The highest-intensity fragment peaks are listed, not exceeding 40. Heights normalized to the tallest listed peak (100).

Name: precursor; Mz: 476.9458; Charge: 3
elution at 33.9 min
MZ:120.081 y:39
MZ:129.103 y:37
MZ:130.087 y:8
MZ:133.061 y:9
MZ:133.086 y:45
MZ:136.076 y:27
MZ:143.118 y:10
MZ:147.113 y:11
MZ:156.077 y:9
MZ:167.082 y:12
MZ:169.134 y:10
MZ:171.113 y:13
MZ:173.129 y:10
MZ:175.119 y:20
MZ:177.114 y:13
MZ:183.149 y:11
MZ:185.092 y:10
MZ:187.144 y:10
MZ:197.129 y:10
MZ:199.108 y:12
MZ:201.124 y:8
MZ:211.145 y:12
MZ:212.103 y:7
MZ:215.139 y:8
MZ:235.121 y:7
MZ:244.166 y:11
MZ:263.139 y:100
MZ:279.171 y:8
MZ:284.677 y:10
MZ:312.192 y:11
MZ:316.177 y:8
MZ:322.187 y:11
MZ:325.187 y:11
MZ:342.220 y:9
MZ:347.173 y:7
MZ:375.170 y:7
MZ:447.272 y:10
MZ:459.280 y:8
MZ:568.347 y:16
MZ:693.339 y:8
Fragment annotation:
ion	m/z
y1+	147.113
y2+	244.166
y5+	568.347
y5++	284.677
b2+	235.121
b4+	447.272
y1-H2O+	129.103
y1-NH3+	130.087
b3-H2O+	316.177
Leading candidate: HPVLLTEAPLNPK (prob. 80%)
Measured neutral mass: 1427.816 Da

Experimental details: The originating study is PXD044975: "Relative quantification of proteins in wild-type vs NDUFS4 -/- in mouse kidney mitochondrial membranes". The sample was taken from Mus musculus. Experimental condition: material: kidney mitochondrial membranes; genotype: Ndufs4 knockout (-/-); health: Leigh syndrome model; time: age 4-5 weeks. Peptides were generated by digestion with trypsin. Measured on Q Exactive HF (HCD).